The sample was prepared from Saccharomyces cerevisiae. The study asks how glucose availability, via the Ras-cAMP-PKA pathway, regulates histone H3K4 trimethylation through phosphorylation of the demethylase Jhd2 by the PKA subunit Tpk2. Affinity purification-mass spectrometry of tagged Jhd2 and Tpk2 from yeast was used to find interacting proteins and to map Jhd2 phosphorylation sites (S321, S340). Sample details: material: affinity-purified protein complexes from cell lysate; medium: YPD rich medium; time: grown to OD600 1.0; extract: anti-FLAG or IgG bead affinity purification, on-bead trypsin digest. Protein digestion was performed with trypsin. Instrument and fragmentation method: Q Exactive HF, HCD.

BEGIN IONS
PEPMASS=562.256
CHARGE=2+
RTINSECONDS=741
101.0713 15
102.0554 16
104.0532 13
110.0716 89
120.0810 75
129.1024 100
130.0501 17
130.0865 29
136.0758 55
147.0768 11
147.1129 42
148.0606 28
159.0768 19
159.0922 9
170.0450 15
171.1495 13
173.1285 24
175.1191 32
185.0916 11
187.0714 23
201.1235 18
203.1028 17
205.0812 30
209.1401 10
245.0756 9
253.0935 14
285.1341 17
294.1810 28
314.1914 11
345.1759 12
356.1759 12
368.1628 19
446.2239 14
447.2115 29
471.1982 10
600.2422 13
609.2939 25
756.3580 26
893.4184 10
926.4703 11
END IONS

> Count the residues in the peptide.
It has 9 residues.

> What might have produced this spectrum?
TEHFADEFK - confident

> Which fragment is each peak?
Imm-E	102.06
Imm-H	110.07
Imm-F	120.08
y1-18	129.10
y1-17	130.09
y1	147.11
internal AD-28	159.08
internal AD	187.07
a2	203.10
internal DE	245.08
internal HF	285.13
y2	294.18
b3	368.16
y7^2+	447.21
internal HFAD	471.20
y5	609.29
y6	756.36
y7	893.42